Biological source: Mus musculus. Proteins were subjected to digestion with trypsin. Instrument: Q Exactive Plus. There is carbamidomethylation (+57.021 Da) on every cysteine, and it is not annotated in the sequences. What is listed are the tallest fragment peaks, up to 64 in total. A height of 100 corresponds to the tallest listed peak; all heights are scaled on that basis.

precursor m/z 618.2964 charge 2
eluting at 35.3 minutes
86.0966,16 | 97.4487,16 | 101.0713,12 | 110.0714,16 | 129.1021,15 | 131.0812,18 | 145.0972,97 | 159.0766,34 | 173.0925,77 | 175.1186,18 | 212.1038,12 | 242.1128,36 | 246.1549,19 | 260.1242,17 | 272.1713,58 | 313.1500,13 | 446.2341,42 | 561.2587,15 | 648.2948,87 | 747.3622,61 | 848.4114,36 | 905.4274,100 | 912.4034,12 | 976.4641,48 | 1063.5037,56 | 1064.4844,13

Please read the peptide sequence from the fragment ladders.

The precursor ion at m/z 618.2964 carries charge 2+, so its neutral mass is 1234.578 Da.

y ions in order from the C-terminus, measured from water plus a proton (19.018):
y1 175.1186: +156.1008 = R
y2 246.1549: +71.0363 = A
y4 446.2341: +200.0792 = possibly A + E (order not shown)
y5 561.2587: +115.0246 = D
y6 648.2948: +87.0361 = S
y7 747.3622: +99.0674 = V
y8 848.4114: +101.0492 = T
y9 905.4274: +57.0160 = G
y10 976.4641: +71.0367 = A
y11 1063.5037: +87.0396 = S
From: last y ion; to: whole peptide (MH+); difference: 172.08 = possibly A + T (order not shown)

From the N-terminus, the b series, with one proton (1.007) as its origin:
b2 173.0925: +172.0852 = possibly A + T (order not shown)
b3 260.1242: +87.0317 = S

These singly charged ions give only part of the sequence: <gap 172.0852>SAGTVSD<gap 200.0792>AR.

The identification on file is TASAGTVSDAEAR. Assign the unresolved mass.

The gap of 172.0852 is TA, calculated 172.085.
The gap of 200.0792 is AE, calculated 200.080.
The whole peptide comes to 1234.579 Da, against 1234.578 measured.

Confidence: 0.99
Assigned peaks: 175.1186 y1 | 246.1549 y2 | 446.2341 y4 | 561.2587 y5 | 648.2948 y6 | 747.3622 y7 | 848.4114 y8 | 905.4274 y9 | 976.4641 y10 | 1063.5037 y11 | 173.0925 b2 | 260.1242 b3 | 242.1128 b3-H2O | 313.1500 b4-H2O | 145.0972 a2 | 131.0812 int AS-CO | 159.0766 int AS